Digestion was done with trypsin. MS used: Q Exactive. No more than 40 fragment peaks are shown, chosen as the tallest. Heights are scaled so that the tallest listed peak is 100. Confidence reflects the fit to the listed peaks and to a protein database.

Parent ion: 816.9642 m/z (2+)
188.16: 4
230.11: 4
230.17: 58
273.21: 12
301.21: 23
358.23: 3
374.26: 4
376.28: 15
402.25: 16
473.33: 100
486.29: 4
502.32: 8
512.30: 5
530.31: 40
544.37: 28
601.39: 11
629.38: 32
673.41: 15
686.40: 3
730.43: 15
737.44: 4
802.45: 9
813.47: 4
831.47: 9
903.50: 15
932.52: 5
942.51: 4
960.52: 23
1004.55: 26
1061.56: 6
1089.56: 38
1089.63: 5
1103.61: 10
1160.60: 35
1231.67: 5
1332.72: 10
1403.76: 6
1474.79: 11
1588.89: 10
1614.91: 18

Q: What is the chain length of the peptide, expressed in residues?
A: 11 amino acid residues.

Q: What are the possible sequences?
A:
- (tmt)-ATQVTTEEAPK(tmt)	high

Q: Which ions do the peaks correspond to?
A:
376.28	y1
473.33	y2
544.37	y3
673.41	y4
802.45	y5
903.50	y6
1004.55	y7
1103.61	y8
1231.67	y9
1332.72	y10
301.21	b1
402.25	b2
530.31	b3
629.38	b4
730.43	b5
831.47	b6
960.52	b7
1089.56	b8
1160.60	b9
512.30	b3-H2O
813.47	b6-H2O
942.51	b7-H2O
273.21	a1
374.26	a2
502.32	a3
601.39	a4
932.52	a7
1061.56	a8
230.11	int. TQ
230.17	intact tag

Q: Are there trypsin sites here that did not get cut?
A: No missed sites.

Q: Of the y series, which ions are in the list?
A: y1, y2, y3, y4, y5, y6, y7, y8, y9 and y10.

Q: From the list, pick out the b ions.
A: b1, b2, b3, b4, b5, b6, b7, b8 and b9.